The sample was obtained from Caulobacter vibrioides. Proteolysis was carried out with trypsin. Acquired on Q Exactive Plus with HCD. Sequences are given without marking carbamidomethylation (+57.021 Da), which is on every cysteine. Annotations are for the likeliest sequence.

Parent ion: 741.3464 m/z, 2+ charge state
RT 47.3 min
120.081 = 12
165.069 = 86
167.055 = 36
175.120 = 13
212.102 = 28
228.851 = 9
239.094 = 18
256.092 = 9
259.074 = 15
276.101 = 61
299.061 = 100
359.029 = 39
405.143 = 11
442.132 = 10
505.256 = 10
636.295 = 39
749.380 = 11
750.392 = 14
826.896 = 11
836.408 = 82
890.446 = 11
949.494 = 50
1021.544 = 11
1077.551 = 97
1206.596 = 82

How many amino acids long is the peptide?
Length: 13 residues.

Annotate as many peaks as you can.
175.120 -> y1 +R | 505.256 -> y4 +QMA | 636.295 -> y5 +M | 749.380 -> y6 +L | 836.408 -> y7 +S | 949.494 -> y8 +L | 1077.551 -> y10 +GA | 1206.596 -> y11 +E | 276.101 -> b2 +M(ox)Q | 405.143 -> b3 +E | 212.102 -> b2-CH4SO | 259.074 -> b2-NH3

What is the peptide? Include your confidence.
M(ox)QEGALSLMQMAR [0.99]

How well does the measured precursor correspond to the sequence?
Computed m/z 741.3491, giving -3.6 ppm error.

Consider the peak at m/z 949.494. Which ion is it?
Assignment for m/z 949.494: y8, i.e. the last 8 residues (LSLMQMAR), charge 1+.

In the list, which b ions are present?
b2 and b3.

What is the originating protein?
Acetyl-coenzyme A carboxylase carboxyl transferase subunit beta (accD, B8H660), residues 188 to 200.